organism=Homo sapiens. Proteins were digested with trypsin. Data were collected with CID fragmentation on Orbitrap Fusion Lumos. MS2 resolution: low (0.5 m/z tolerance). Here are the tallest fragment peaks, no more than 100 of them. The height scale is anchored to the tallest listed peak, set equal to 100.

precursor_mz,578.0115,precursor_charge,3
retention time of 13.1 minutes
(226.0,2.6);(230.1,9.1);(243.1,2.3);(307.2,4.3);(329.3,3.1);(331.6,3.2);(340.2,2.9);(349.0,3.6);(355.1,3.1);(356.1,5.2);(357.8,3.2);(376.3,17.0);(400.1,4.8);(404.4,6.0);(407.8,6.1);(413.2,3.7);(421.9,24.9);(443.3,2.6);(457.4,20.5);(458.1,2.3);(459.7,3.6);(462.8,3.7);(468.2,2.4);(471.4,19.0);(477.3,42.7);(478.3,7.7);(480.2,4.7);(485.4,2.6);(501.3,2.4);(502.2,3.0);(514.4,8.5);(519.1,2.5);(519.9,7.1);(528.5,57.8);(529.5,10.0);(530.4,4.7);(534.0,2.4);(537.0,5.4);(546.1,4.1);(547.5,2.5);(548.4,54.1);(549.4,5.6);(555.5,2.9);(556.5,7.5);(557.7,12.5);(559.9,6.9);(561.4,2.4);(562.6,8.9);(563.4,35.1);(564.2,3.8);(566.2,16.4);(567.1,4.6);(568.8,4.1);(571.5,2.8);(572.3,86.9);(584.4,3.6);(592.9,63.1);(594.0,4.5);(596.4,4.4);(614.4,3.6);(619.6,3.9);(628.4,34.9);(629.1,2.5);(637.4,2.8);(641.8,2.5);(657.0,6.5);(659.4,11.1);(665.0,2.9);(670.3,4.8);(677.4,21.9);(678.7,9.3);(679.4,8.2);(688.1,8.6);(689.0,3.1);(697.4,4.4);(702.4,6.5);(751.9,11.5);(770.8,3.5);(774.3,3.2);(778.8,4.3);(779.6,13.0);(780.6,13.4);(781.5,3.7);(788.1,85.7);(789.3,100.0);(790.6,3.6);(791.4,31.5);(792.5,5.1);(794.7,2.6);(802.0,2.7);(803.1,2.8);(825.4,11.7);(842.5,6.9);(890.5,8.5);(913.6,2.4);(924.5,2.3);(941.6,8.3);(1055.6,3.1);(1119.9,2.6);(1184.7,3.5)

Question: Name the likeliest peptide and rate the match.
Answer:
#1 (tmt)-VRQTQVNEATK(tmt) [secure, 99%]

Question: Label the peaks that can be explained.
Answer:
329.3 b1
376.3 y1
421.9 b5²⁺
457.4 a2
471.4 b6²⁺
477.3 y2
478.3 y2 M+1
485.4 b2
528.5 b7²⁺
548.4 y3
549.4 y3 M+1
572.3 p-H2O³⁺
592.9 b8²⁺
628.4 b9²⁺
659.4 y4-H2O
677.4 y4
678.7 b10²⁺
697.4 b4-NH3
702.4 y10²⁺
791.4 y5
792.5 y5 M+1
842.5 b5
890.5 y6
941.6 b6
1055.6 b7
1184.7 b8

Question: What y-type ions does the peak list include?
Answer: y1, y2, y3, y4, y5, y6 and y10.